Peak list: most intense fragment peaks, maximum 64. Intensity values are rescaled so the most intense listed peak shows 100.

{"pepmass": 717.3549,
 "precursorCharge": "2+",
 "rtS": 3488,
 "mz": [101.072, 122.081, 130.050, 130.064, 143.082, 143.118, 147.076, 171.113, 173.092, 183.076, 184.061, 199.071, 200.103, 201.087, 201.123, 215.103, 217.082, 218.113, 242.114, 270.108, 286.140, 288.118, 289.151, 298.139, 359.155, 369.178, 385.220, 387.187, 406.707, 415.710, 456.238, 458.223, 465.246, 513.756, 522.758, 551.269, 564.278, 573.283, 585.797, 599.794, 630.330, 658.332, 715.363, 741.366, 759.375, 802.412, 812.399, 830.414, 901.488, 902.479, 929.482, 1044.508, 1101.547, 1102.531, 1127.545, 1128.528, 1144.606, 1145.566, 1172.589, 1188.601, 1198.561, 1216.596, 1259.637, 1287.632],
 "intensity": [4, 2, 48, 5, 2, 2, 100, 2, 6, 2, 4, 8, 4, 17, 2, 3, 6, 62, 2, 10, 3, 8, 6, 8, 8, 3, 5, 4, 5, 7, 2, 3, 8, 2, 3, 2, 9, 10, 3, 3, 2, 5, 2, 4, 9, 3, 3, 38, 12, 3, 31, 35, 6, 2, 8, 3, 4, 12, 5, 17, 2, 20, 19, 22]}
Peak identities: 147.076 (y1+), 218.113 (y2+), 130.050 (y1-NH3+), 830.414 (b7+), 1044.508 (b9+), 929.482 (b8+), 1287.632 (b12+), 1216.596 (b11+), 1259.637 (a12+), 201.087 (y2-NH3+), 1188.601 (a11+), 1145.566 (b10+), 901.488 (a8+), 270.108 (internal-DTA-H2O), 573.283 (b10++), 759.375 (b6+), 564.278 (b10-H2O++), 199.071 (internal-DT-H2O), 1127.545 (b10-H2O+), 359.155 (internal-DTAA), 288.118 (internal-DTA), 465.246 (b8++), 415.710 (b7++), 217.082 (internal-DT), 173.092 (internal-TA), 289.151 (y3+), 385.220 (b3+), 406.707 (b7-H2O++), 658.332 (b5+), 101.072 (immonium Q), 200.103 (y2-H2O+), 741.366 (b6-H2O+), 387.187 (internal-TAVD), 215.103 (internal-VD), 522.758 (b9++), 599.794 (b11-H2O++), 1128.528 (b10-NH3+), 286.140 (internal-AVD), 812.399 (b7-H2O+), 513.756 (b9-H2O++), 171.113 (internal-AV), 143.082 (internal-AA), 456.238 (b8-H2O++), 143.118 (internal-AV-CO), 201.123 (a2+)
Rank 1: DLRSWTAVDTAAQ
Match confidence: 0.99
Alternatives: none close
Share of listed intensity explained: 90%
Bond coverage: 9 of 12
Source protein: HLA class I histocompatibility antigen, alpha chain E (HLA-E, P13747)
Protein positions: 150-162
Taxon: Homo sapiens
Observed mass: 1432.695 Da
Residues whose order the peaks leave open: D1-R3, S4-W5

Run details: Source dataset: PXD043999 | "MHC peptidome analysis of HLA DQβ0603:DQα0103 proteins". Species: Homo sapiens. Recorded for this sample: material: EBV-transformed B cell line, HLA-DQ peptidome. The peptides were analyzed without enzymatic digestion. Fragmentation was carried out by HCD, with Q Exactive as the instrument.